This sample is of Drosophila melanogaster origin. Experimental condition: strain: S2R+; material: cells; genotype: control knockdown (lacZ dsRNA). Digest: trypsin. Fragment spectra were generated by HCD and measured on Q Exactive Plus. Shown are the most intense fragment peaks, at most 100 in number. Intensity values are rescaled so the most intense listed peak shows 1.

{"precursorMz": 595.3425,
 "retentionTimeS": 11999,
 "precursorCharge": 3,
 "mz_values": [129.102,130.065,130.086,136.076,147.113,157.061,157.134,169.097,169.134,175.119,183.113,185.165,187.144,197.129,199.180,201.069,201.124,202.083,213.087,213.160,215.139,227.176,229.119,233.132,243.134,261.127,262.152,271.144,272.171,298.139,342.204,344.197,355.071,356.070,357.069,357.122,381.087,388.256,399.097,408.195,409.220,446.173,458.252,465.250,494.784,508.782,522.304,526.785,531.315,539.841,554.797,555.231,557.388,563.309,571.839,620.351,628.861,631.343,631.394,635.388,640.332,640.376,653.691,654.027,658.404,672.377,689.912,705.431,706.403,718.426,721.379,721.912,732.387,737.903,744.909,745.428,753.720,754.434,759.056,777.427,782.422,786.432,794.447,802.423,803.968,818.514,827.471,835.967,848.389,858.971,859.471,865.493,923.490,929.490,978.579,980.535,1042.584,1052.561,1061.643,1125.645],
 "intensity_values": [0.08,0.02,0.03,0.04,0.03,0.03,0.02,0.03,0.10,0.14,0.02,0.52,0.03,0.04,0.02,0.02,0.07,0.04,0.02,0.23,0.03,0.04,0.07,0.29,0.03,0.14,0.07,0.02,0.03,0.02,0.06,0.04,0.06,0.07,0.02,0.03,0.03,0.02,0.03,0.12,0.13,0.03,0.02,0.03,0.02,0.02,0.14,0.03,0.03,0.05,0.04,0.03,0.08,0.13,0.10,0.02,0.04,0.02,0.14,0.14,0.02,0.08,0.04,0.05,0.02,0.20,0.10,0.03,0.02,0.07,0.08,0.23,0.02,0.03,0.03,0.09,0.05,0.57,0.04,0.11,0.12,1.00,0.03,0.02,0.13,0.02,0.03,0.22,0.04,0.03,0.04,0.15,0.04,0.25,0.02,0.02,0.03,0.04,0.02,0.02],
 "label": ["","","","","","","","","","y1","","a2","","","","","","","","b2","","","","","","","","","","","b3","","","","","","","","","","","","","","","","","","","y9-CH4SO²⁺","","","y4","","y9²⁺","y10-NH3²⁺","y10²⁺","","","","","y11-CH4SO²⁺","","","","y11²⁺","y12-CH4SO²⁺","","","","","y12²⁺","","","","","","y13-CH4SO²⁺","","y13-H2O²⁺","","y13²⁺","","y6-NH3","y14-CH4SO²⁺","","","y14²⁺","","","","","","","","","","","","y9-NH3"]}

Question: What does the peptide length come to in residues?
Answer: Peptide length = 15 residues.

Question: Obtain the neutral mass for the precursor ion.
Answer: 1783.006 Da, calculated as (m/z − 1.00728) × 3.

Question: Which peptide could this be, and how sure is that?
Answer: {"IVEVSNPIIM[Oxidation]DLLRR": 0.99}

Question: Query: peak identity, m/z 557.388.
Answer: Assignment for m/z 557.388: y4, i.e. the last 4 residues (LLRR), charge 1+.